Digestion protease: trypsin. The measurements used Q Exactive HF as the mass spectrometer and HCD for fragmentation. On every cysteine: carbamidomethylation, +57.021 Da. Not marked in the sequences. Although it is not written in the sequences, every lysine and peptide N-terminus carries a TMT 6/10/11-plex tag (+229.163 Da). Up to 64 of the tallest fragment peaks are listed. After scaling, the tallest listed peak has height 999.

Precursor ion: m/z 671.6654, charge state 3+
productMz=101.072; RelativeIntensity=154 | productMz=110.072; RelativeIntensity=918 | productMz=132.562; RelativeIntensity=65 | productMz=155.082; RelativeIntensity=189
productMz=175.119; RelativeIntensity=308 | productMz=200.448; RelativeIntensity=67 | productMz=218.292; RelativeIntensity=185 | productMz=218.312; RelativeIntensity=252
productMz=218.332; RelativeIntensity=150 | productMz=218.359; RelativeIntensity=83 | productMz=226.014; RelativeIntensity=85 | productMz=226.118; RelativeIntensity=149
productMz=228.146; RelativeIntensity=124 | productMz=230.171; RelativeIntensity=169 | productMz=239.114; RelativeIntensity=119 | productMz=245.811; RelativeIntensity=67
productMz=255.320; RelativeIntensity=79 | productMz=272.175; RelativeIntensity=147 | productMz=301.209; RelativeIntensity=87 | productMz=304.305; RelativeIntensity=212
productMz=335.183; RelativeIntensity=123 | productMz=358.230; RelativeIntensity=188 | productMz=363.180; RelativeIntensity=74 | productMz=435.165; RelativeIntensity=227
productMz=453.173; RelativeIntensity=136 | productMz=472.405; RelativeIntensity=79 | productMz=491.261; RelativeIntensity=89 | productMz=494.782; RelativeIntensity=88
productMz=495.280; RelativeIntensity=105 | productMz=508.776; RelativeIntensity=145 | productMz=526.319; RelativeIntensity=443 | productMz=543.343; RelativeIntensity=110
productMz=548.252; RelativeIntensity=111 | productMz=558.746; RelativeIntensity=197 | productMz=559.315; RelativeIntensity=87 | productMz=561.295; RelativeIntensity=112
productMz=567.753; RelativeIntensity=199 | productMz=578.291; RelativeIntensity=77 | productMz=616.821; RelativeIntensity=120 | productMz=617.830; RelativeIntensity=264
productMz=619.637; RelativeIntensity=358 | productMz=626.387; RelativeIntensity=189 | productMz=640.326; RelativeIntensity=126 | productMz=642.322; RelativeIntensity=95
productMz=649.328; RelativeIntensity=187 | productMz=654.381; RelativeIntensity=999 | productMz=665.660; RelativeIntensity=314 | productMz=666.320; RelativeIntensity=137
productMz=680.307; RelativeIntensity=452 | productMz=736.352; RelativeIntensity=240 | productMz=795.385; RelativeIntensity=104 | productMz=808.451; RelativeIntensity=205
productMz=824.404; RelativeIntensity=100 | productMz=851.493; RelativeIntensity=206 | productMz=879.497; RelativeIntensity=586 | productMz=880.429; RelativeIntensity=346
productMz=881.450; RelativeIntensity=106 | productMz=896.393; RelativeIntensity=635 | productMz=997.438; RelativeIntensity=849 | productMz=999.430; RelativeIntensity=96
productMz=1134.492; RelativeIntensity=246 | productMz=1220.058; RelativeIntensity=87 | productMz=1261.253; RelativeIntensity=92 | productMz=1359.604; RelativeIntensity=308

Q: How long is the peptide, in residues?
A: Residue count: 18.

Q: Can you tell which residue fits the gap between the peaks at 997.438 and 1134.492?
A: Peak-to-peak difference 137.054; matches histidine (H), residue mass 137.059.

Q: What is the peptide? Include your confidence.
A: {"AGPAQPGAHTCSASTQSR": "very high, 99%"}

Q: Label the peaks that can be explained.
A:
- 101.07: immonium Q
- 110.07: immonium H
- 155.08: internal GP
- 175.12: y1
- 226.12: internal QP
- 230.17: intact tag
- 239.11: internal HT
- 301.21: b1
- 358.23: b2
- 363.18: internal PGAH
- 491.26: y4
- 508.78: b9++
- 526.32: b4
- 558.75: y10-H2O++
- 567.75: y10++
- 578.29: y5
- 626.39: a5
- 649.33: y6
- 654.38: b5
- 665.66: precursor-H2O+++
- 680.31: y13++
- 736.35: y7
- 808.45: b7
- 851.49: a8
- 879.50: b8
- 896.39: y8
- 997.44: y9
- 1134.49: y10
- 1359.60: y13

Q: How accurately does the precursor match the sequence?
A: From the calculated m/z, 671.6638, an error of +2.3 ppm follows.

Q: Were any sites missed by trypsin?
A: There are none.

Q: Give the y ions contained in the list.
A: y1, y4, y5, y6, y7, y8, y9, y10 and y13.